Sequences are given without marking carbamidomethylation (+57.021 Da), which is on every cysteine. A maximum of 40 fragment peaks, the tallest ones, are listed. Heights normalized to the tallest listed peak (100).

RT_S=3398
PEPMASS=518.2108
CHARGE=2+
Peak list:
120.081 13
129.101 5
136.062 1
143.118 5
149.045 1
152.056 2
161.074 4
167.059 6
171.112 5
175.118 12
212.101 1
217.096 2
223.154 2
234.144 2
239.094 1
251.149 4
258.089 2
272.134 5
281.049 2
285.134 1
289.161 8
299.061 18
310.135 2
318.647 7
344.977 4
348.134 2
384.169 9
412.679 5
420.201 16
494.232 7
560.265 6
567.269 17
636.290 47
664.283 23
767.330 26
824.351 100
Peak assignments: 120.081 is imm F, 143.118 is a2, 171.112 is b2, 175.118 is y1, 272.134 is y2-NH3, 289.161 is y2, 318.647 is y5-H3PO4++, 384.169 is y6-H3PO4++, 412.679 is y7-H3PO4++, 420.201 is y3, 567.269 is y4, 636.290 is y5-H3PO4, 767.330 is y6-H3PO4, 824.351 is y7-H3PO4
Ranked matches:
1) LGMS(+79.97)FMNR (99%)
Chemical formula: C40H67N12O14PS2
Calculated mass: 1034.4079 Da
Precursor mass error: -0.8 ppm
Bond coverage: 5 of 7
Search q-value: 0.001
From protein: Leucyl-cystinyl aminopeptidase (LNPEP, Q9UIQ6)
Species: Homo sapiens
Cleavage: one end was not made by the enzyme
Residues whose order the peaks leave open: L1-G2, M3-S4

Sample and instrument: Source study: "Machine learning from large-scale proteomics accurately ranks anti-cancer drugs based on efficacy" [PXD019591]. Source organism: Homo sapiens. Recorded for this sample: material: cancer cell line. Protein digestion was performed with trypsin. Tandem mass spectra were obtained on Q Exactive Plus.